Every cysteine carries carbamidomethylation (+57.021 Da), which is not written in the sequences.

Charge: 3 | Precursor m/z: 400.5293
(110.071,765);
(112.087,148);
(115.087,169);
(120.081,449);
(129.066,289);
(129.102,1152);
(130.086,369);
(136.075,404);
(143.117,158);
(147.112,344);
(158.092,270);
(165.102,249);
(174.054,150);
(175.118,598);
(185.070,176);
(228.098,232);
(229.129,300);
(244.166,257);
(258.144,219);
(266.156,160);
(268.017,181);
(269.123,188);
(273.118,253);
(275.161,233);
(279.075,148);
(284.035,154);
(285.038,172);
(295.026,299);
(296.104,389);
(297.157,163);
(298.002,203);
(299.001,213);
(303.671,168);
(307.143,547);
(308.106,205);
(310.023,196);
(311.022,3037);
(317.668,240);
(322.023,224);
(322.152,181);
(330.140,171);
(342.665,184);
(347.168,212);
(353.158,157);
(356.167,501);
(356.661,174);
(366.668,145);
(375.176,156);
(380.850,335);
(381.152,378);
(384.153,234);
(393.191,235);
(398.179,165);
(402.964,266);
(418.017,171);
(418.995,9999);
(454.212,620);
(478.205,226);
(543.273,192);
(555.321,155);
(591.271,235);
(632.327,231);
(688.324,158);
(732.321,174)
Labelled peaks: {"129.102": "y1-H2O", "110.071": "immonium H", "454.212": "y3", "307.143": "y2", "120.081": "immonium F", "130.086": "y1-NH3", "147.112": "y1", "393.191": "y6++", "591.271": "y4", "543.273": "y9++", "398.179": "b4-NH3", "688.324": "y5", "112.087": "immonium R-NH3"}
Possible peptides: {"NGSRPPHFCK": 0.90}
Modified residues: only the fixed ones
Cleavages seen: 7 of 9
Measured neutral mass: 1198.566 Da
Stretches of unproven order: G2-R4

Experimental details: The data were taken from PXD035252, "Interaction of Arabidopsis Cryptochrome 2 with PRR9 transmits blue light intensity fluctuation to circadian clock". The sample originates from Arabidopsis thaliana. The sample: genotype: PRR9:PRR9-GFP transgenic; material: seedlings; treatment: blue light 40 µmol m-2 s-1; time: 5 h blue light from ZT0 (ZT5); medium: MS medium with 3% sucrose; extract: GFP-Trap immunoprecipitation of PRR9-GFP, on-bead trypsin digest. Protease for the digest: trypsin. Run on Orbitrap Fusion Lumos, fragmented with HCD.